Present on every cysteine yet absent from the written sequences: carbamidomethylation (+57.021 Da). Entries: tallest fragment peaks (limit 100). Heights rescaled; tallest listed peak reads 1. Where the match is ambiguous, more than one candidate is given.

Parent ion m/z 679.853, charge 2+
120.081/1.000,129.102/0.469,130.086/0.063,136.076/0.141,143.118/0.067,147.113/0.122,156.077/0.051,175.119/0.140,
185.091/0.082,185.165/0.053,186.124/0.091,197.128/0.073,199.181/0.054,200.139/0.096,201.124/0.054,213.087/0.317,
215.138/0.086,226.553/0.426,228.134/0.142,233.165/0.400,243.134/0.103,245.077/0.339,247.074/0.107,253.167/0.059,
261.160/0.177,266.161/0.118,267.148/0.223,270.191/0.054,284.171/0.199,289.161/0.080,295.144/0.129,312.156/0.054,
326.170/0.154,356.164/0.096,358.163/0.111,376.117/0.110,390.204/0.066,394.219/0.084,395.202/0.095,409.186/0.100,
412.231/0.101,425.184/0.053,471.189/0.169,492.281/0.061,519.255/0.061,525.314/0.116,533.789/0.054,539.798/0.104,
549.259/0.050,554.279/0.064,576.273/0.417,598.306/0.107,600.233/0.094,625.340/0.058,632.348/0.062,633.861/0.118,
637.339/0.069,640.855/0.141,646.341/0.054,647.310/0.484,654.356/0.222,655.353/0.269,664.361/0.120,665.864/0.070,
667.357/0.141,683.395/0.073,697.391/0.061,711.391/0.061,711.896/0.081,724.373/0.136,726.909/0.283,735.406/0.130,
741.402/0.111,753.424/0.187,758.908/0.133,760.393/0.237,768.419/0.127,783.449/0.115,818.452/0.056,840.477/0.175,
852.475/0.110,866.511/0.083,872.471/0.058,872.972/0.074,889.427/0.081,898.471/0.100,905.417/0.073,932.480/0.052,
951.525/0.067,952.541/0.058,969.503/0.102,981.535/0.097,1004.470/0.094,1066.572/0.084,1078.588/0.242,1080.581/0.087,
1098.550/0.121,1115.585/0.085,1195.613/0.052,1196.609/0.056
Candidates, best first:
1) FLEAYAGFELAK (very high)
Mods: none | Calculated mass: 1357.6918 Da | Bond coverage: 6 of 11 | Precursor neutral mass: 1357.691 Da
Fragment matches:
120.081 → imm. F
129.102 → y1-H2O
130.086 → y1-NH3
136.076 → imm. Y
147.113 → y1
200.139 → y2-H2O
201.124 → y2-NH3
233.165 → a2
261.160 → b2
390.204 → b3
664.361 → y6
735.406 → y7
898.471 → y8
969.503 → y9
1098.550 → y10

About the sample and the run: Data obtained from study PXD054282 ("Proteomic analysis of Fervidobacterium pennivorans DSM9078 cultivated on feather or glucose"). The sample under study is from Fervidobacterium pennivorans DSM 9078. The sample was digested using trypsin. Measurements were performed with Orbitrap Exploris 480 as the instrument.